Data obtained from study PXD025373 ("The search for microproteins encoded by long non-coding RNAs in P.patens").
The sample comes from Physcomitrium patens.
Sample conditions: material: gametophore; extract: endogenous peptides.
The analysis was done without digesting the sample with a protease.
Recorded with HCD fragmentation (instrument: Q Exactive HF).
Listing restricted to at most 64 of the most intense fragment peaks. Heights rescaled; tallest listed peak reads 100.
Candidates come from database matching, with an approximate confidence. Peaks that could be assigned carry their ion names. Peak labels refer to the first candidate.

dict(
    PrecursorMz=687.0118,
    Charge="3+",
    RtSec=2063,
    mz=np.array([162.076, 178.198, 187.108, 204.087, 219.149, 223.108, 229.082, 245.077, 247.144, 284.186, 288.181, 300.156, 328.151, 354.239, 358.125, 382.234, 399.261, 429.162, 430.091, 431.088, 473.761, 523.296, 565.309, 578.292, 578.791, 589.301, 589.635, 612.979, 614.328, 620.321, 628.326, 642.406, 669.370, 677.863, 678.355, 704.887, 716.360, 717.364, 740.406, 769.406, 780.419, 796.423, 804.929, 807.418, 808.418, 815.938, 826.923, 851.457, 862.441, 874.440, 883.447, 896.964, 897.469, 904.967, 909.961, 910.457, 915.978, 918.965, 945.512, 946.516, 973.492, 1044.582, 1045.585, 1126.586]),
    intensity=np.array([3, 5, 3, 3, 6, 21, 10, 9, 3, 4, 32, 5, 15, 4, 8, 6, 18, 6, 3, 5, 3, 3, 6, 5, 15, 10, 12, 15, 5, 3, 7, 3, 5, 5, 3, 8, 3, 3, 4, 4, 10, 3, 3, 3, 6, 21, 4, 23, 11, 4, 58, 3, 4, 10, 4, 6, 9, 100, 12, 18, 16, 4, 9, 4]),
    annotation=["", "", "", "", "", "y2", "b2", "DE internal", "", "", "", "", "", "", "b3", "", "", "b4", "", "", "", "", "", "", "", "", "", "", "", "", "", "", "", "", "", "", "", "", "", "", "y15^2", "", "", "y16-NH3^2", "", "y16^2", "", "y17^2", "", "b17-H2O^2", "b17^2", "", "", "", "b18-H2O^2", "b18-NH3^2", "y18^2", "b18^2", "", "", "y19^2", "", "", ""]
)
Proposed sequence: (+42.01)-ADEAASEKPRRVVAGADAFG
Chance of being right: 90%
Other contenders: none close
Mods: acetylation on the N-terminus
Monoisotopic mass: 2058.0130 Da
Mass error: +0.3 ppm
Explained intensity: 48%
Bonds covered: 7 of 19
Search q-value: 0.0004
Protein match: Cupin type-2 domain-containing protein (LOC112283078, A0A7I4E2A3)
Precursor neutral mass: 2058.014 Da